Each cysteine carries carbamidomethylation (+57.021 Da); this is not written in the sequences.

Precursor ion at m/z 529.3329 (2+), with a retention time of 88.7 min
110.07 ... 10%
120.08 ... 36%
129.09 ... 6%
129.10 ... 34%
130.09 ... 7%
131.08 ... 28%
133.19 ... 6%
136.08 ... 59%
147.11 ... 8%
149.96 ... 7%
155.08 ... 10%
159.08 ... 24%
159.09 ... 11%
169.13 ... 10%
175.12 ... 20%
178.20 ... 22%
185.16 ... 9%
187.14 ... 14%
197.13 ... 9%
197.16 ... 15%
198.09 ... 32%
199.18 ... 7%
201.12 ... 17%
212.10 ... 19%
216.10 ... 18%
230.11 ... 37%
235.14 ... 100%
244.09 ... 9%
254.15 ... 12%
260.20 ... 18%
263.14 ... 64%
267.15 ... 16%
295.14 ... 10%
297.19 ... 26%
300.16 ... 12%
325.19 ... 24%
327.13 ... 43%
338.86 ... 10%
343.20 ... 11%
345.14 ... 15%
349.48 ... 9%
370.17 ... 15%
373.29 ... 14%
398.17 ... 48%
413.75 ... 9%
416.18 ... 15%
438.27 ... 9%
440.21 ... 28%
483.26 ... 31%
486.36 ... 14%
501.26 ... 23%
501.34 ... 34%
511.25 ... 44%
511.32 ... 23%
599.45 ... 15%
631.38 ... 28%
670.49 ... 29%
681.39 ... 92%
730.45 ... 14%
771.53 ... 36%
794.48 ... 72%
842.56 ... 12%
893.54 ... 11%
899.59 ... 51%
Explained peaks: 147.11 (y1), 260.20 (y2), 373.29 (y3), 486.36 (y4), 599.45 (y5), 670.49 (y6), 771.53 (y7), 842.56 (y8), 899.59 (y9), 159.08 (b2), 216.10 (b3), 129.10 (y1-H2O), 130.09 (y1-NH3), 198.09 (b3-H2O), 370.17 (b5-H2O), 893.54 (b10-H2O), 131.08 (a2), 212.10 (int(GAT-H2O)), 230.11 (int(GAT))
Assignment: ASGATALLLLK [99%]
Modifications: none; Chemical formula: C48H88N12O14; Bonds covered: 9 of 10; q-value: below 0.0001; Protein: Serpin E3 (SERPINE3, A8MV23); Organism: Homo sapiens; Measured neutral mass: 1056.651 Da

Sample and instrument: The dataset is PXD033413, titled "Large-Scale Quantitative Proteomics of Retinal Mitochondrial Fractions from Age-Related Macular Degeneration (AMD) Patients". This one is from Homo sapiens. Conditions of this sample: material: retinal pigment epithelium, organelle-enriched fraction; clinical group: early AMD (Minnesota Grading System stage 2). Enzymatic digestion was performed using trypsin. Acquisition instrument: Orbitrap Fusion Lumos.